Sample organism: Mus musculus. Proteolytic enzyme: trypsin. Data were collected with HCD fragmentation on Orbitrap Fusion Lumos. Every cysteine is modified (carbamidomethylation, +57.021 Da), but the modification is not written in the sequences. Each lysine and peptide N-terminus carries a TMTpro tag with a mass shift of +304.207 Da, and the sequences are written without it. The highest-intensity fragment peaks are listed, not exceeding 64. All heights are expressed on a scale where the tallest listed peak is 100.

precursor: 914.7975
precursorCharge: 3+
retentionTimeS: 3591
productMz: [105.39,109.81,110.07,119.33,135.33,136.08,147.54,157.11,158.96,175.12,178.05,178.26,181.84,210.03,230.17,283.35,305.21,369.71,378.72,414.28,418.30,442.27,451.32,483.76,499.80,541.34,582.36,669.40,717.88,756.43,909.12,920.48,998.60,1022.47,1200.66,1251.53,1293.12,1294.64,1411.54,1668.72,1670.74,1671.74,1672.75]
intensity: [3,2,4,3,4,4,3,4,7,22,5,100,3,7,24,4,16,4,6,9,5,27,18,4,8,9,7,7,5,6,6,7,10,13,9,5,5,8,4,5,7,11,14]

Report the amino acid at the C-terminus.
Arginine (R).

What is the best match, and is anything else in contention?
HVQSMYEEAYSDYLKDR - firm

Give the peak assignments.
110.07 is immonium H, 136.08 is immonium Y, 157.11 is y1-H2O, 175.12 is y1, 305.21 is tag ion, 369.71 is b4-H2O++, 378.72 is b4++, 414.28 is a1, 442.27 is b1, 499.80 is y5++, 541.34 is b2, 669.40 is b3, 717.88 is y9++, 756.43 is b4, 909.12 is p-NH3+++, 998.60 is y5, 1200.66 is y7

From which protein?
Tetraspanin-2 (Tspan2, Q922J6), residues 119 to 135.

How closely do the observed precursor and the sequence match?
The error is +3.3 ppm relative to the theoretical m/z of 914.7945.

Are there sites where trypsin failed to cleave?
The peptide has 1, after K15.

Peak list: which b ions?
b1, b2, b3 and b4.